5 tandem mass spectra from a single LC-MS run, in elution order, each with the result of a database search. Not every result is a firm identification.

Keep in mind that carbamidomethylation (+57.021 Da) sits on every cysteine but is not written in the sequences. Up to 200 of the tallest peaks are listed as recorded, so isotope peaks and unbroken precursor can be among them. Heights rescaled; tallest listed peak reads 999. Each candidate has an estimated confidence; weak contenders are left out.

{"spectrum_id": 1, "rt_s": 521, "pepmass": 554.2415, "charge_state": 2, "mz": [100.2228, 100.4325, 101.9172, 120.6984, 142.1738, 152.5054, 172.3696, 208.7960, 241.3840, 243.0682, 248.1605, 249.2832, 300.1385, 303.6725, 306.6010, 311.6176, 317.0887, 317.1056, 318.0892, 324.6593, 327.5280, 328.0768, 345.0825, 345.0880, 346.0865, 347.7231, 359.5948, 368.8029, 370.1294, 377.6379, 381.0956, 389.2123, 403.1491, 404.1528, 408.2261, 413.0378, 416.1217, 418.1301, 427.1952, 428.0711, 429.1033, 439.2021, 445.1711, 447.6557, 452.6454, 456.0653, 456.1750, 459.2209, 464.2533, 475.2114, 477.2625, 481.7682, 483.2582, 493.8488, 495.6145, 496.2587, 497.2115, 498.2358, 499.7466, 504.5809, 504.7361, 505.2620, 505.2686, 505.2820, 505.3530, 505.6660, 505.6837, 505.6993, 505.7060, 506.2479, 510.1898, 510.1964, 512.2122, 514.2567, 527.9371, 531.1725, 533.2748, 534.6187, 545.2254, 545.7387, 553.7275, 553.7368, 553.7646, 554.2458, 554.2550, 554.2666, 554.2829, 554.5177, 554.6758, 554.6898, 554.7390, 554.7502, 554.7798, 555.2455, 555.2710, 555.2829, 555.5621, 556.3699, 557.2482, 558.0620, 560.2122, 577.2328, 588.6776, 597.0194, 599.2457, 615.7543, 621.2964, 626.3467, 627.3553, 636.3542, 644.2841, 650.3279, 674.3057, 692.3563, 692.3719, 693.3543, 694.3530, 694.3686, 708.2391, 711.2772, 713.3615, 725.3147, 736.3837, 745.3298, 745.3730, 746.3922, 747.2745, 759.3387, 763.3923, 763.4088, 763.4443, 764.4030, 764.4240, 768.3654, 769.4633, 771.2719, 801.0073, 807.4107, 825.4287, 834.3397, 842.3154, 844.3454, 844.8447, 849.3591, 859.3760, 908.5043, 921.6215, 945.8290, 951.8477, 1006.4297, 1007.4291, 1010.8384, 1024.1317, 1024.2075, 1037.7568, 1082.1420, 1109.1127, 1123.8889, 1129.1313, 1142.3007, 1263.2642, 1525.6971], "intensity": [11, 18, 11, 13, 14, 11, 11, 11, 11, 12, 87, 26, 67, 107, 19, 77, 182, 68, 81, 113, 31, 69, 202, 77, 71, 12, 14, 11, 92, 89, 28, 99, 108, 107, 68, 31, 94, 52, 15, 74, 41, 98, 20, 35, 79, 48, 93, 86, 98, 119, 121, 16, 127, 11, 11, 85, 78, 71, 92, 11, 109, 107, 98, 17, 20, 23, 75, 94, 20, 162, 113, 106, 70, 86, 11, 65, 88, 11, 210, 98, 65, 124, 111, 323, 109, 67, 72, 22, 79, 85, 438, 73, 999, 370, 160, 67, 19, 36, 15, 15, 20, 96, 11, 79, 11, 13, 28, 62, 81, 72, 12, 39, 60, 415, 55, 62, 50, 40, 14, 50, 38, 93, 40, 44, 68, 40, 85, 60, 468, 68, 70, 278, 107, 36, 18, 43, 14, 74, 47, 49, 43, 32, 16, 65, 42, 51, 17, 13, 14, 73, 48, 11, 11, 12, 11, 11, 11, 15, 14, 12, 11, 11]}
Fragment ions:
y2 +TK 248.1605
y5 +ASA 477.2625
y8 +GGT 692.3563
y9 +A 763.3923
y10 +Y(ph) 1006.4297
b2 +TY(ph) 345.0825
b3 +A 416.1217
b8-H2O 771.2719
b9-H2O 842.3154
a2 317.0887
a2 iso1 318.0892
b2 iso1 346.0865
y8 iso1 693.3543
y8 iso2 694.3530
y10 iso1 1007.4291
Best hit: TY(ph)AGGTASATK
Probability: 0.99
Competing matches: none found
Calculated mass: 1106.4645 Da
From protein: Isoform 5 of Calpastatin (CAST, P20810-5)
Stretches of unproven order: G4-T6, A7-A9, T10-K11

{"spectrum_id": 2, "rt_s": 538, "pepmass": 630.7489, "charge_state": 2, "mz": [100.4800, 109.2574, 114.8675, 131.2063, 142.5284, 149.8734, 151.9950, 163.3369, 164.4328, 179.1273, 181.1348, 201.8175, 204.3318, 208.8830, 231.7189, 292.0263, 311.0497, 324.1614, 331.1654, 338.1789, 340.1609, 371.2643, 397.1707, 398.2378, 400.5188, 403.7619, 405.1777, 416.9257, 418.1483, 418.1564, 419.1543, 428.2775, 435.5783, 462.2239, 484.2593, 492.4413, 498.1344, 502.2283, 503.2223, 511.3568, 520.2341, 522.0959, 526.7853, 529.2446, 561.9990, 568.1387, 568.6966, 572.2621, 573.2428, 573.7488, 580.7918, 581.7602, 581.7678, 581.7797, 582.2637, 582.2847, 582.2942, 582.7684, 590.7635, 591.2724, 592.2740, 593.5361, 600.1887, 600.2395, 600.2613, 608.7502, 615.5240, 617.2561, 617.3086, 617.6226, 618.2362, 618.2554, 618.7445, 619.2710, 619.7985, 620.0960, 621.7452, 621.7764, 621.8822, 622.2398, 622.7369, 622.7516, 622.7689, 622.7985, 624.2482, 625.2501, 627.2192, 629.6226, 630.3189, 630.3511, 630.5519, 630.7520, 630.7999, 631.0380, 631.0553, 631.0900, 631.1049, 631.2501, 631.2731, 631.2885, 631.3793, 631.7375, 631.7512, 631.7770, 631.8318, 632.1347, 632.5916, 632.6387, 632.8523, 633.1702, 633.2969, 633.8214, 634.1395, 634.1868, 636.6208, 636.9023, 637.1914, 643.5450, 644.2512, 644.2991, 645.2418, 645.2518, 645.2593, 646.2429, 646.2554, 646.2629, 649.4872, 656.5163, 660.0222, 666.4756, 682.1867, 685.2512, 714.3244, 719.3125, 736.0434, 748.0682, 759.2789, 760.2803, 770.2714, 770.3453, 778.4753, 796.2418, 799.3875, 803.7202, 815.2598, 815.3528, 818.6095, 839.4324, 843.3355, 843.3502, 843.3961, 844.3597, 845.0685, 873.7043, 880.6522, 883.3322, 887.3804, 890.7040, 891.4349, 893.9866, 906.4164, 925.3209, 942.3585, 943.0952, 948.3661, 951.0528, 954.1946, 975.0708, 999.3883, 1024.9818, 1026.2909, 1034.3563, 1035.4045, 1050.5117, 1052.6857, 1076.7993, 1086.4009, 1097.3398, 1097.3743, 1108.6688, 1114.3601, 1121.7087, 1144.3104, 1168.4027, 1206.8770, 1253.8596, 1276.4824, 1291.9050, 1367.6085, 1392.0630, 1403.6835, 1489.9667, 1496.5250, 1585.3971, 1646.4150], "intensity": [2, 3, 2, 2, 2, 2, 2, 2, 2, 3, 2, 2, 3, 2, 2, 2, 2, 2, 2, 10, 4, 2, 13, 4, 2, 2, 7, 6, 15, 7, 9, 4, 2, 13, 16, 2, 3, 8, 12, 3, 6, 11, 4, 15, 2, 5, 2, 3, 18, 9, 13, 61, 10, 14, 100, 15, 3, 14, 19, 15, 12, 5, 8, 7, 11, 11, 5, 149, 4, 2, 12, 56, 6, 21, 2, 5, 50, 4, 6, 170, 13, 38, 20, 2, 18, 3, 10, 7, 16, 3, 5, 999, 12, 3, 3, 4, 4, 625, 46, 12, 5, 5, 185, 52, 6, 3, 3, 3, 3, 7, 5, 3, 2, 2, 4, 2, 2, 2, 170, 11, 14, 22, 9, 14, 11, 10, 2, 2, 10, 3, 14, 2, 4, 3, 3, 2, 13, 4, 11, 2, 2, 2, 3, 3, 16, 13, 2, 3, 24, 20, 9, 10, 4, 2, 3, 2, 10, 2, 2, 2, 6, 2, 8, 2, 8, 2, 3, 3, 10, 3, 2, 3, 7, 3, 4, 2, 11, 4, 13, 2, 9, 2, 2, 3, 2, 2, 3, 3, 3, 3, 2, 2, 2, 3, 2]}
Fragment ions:
y2 +Y(ph)R 418.1483
y4 +PE 644.2512
y5 +D 759.2789
b4 502.2283
b5 +D 617.2561
b7 +PE 843.3502
b8 +Y(ph) 1086.4009
y4-NH3 627.2192
b5-NH3 600.2395
a7 815.3528
prec-H3PO4++ 581.7602
prec-H2O++ 621.7452
prec-NH3++ 622.2398
prec++ 630.7520
prec-NH3++ iso1 622.7369
y4 iso1 645.2518
y4 iso2 646.2554
y5 iso1 760.2803
b7 iso1 844.3597
Best hit: REESDPEY(ph)R
Probability: 0.90
Competing matches: none found
Calculated mass: 1259.4820 Da
From protein: WD repeat-containing protein 7 (WDR7, Q9Y4E6)
Stretches of unproven order: R1-S4, P6-E7

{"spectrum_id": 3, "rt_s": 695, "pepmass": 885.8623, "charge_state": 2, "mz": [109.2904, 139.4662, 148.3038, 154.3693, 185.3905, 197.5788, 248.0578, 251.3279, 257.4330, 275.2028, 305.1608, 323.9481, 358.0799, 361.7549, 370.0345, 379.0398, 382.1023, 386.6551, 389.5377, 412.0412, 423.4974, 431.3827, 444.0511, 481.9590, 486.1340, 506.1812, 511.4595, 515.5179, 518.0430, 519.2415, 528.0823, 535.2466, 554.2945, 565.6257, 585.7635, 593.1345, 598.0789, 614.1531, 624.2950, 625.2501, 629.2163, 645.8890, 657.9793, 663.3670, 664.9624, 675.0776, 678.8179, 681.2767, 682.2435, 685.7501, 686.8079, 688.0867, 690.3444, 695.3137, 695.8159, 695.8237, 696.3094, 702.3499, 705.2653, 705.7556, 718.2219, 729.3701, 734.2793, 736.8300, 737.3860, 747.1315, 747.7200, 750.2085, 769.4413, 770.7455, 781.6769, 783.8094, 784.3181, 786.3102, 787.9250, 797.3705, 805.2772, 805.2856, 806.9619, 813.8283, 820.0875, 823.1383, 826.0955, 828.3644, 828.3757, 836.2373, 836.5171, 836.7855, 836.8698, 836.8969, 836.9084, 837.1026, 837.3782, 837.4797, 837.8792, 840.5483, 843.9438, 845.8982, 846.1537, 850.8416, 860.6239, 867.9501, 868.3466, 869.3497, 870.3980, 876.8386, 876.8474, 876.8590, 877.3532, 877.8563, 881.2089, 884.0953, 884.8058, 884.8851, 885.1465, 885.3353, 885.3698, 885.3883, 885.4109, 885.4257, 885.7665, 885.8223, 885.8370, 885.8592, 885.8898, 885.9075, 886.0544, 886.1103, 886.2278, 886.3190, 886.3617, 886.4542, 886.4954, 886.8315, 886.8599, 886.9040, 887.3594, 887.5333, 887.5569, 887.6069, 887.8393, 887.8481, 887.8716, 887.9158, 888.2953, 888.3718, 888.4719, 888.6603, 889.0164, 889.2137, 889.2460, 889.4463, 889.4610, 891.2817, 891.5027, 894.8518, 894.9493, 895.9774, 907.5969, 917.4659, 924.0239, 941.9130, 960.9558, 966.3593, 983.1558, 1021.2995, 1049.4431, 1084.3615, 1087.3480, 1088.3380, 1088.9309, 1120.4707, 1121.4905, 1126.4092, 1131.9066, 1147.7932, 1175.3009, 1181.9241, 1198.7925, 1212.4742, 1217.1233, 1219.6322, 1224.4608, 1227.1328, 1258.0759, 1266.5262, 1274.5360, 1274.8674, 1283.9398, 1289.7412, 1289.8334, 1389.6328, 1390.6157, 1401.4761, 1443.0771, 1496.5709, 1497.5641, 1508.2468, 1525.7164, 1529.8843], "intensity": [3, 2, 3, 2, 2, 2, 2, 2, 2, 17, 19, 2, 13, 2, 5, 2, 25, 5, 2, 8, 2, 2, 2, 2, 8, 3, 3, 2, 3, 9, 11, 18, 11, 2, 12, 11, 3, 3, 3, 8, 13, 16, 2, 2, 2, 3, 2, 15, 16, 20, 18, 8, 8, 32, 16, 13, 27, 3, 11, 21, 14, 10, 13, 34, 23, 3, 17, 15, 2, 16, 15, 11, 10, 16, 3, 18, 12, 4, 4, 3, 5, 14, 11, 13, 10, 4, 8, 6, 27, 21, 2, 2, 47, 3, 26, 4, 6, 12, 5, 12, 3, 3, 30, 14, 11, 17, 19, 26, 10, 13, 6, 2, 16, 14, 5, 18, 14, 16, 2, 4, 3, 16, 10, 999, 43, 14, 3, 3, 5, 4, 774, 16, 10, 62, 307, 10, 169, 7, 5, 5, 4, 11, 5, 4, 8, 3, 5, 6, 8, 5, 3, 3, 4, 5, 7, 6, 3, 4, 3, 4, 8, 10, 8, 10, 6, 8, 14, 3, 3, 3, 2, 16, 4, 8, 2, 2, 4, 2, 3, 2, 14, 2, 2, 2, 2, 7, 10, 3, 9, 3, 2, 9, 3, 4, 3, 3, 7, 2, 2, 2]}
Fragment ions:
y2 +KK 275.2028
y6 690.3444
y9 +EDD 1049.4431
y10 +A 1120.4707
y13 +PTA 1389.6328
y13++ 695.3137
b3 +AET(ph) 382.1023
b9 966.3593
y12-H2O 1274.5360
y13-NH3++ 686.8079
y14-H3PO4++ 736.8300
b7-H3PO4 624.2950
prec-H3PO4++ 836.8698
prec-H2O++ 876.8474
prec++ 885.8592
y13++ iso1 695.8159
prec-H2O++ iso1 877.3532
prec-H2O++ iso2 877.8563
Best hit: AET(ph)PTAAEDDNEGDKK
Probability: 0.90
Competing matches: none found
Calculated mass: 1769.6993 Da
From protein: Eukaryotic translation initiation factor 5B (EIF5B, O60841)
Stretches of unproven order: A1-T3, P4-A6, E8-D9, N11-D14

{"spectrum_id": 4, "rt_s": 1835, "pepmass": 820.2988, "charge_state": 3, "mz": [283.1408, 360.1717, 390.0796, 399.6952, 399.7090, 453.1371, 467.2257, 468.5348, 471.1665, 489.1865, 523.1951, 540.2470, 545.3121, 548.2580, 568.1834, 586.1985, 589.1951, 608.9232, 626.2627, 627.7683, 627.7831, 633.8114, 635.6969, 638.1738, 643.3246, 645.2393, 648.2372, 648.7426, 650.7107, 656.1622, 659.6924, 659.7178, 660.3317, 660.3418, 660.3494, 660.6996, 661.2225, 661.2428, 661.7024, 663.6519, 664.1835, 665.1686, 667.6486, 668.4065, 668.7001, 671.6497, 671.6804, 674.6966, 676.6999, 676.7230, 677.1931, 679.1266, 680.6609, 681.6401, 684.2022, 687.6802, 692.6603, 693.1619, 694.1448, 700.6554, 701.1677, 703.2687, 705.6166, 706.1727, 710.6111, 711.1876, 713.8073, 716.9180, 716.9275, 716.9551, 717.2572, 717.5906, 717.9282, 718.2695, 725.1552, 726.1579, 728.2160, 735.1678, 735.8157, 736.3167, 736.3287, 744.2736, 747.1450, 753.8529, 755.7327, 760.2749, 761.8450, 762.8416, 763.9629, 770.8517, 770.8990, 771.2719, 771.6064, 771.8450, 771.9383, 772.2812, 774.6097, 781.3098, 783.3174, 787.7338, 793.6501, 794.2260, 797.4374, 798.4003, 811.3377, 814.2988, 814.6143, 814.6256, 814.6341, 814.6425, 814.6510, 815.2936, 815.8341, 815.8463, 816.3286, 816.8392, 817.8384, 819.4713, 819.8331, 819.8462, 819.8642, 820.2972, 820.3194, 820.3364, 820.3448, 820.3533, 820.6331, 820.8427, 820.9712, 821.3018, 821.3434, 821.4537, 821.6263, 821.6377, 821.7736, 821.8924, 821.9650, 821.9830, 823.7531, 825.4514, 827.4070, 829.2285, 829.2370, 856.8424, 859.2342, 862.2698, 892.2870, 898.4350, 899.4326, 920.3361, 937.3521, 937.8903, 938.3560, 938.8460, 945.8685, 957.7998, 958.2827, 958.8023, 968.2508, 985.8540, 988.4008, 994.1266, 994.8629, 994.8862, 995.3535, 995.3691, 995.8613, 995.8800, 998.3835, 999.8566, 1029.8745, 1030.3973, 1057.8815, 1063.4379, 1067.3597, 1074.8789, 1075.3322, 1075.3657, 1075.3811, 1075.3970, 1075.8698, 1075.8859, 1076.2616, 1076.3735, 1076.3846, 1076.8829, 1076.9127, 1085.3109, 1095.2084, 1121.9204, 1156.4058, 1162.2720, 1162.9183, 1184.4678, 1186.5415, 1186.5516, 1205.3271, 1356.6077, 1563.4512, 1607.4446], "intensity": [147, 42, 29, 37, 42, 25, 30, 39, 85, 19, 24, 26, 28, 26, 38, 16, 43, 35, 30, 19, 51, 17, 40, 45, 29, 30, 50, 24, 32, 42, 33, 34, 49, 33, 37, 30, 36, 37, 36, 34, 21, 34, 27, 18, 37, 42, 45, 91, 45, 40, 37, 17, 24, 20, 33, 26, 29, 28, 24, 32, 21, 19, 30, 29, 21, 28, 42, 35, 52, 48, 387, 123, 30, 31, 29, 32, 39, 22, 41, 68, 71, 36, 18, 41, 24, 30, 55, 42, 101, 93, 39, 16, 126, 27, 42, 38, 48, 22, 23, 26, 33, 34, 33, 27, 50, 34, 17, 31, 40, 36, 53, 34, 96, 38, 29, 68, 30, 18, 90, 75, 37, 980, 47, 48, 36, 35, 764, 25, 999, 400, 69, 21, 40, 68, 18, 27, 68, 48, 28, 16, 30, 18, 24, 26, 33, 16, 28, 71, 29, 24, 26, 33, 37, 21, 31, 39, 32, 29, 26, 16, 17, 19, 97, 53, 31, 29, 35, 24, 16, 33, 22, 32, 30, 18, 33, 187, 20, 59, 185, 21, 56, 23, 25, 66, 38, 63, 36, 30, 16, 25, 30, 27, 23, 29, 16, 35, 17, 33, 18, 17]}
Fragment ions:
y5 545.3121
y6 +D 660.3317
y8 +TH 898.4350
y10++ +Y(ph)L 627.7831
y12++ +DT 735.8157
y13++ +C 815.8341
y14++ +Y(ph) 937.3521
y15++ +D 994.8629
y16++ +C 1074.8789
y16+++ 716.9180
y17++ +Y 1156.4058
y17+++ 771.2719
b3 +FYC 471.1665
b4 +D 586.1985
b5 +Y(ph) 829.2285
b8 +CDT 1205.3271
b13++ 957.7998
y15-H2O++ 985.8540
b4-H2O 568.1834
a2 283.1408
prec-H2O+++ 814.2988
prec-NH3+++ 814.6143
prec+++ 820.2972
int. LTHD 467.2257
int. CDY(ph)C 679.1266
y12++ iso1 736.3167
prec-H2O+++ iso1 814.6341
y13++ iso1 816.3286
y8 iso1 899.4326
y15++ iso1 995.3691
y16++ iso1 1075.3811
y16++ iso2 1075.8859
y16++ iso3 1076.3846
Best hit: FYCDY(ph)CDTY(ph)LTHDSPSVR
Probability: 0.98
Competing matches: none found
Calculated mass: 2457.8684 Da
From protein: U1 small nuclear ribonucleoprotein C (SNRPC, P09234)
Stretches of unproven order: D7-T8, Y9-L10, T11-H12, S14-R18

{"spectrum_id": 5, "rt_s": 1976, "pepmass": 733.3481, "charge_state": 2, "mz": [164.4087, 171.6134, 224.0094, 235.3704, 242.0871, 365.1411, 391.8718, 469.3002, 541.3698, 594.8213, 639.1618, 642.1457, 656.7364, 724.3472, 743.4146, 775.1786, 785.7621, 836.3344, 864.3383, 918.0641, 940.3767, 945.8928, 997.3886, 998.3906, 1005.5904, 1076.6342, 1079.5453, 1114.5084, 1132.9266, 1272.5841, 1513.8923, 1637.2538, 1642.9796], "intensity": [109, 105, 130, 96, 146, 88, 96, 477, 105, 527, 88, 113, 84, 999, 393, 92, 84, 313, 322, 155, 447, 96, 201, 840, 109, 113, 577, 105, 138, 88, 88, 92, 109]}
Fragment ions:
y8 940.3767
y9 +G 997.3886
b4 469.3002
y7-NH3 836.3344
prec-H2O++ 724.3472
Best hit: ELILGSET(ph)PSSPR
Probability: 0.35
Competing matches: ELILGSETPSS(ph)PR 0.10; ELILGSETPS(ph)SPR 0.10; ELILGS(ph)ETPSSPR 0.05
Too few site-determining ions to place the modification firmly.

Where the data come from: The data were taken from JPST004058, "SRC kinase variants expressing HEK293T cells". This one is from Homo sapiens. Digest: trypsin.